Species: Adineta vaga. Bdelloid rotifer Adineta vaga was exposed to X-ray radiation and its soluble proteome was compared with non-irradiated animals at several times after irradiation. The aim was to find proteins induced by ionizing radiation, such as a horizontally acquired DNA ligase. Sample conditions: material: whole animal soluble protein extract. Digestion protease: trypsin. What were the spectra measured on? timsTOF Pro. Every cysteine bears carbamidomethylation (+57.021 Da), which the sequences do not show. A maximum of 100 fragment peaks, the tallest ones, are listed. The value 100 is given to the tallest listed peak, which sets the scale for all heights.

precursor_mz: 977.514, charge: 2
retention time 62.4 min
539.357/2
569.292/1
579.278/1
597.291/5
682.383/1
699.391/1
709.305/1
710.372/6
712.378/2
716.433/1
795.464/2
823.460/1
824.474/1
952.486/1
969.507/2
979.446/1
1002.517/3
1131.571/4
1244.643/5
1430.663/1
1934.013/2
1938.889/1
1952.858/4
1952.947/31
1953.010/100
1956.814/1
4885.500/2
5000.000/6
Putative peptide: (pyro)-QKDELILEGNDIELVSR, 90%
Modified residues: cyclisation to pyroglutamate on the N-terminus; Elemental formula: C84H140N22O31; Monoisotopic mass: 1953.0055 Da; Intensity explained: 17%; Precursor neutral mass: 1953.013 Da
Explained peaks:
m/z 710.372: b6
m/z 1244.643: y11
m/z 597.291: b5
m/z 1131.571: y10
m/z 1002.517: y9
m/z 795.464: a7
m/z 579.278: b5-H2O
m/z 716.433: y6
m/z 823.460: b7
m/z 569.292: a5
m/z 699.391: y6-NH3
m/z 682.383: a6
m/z 952.486: b8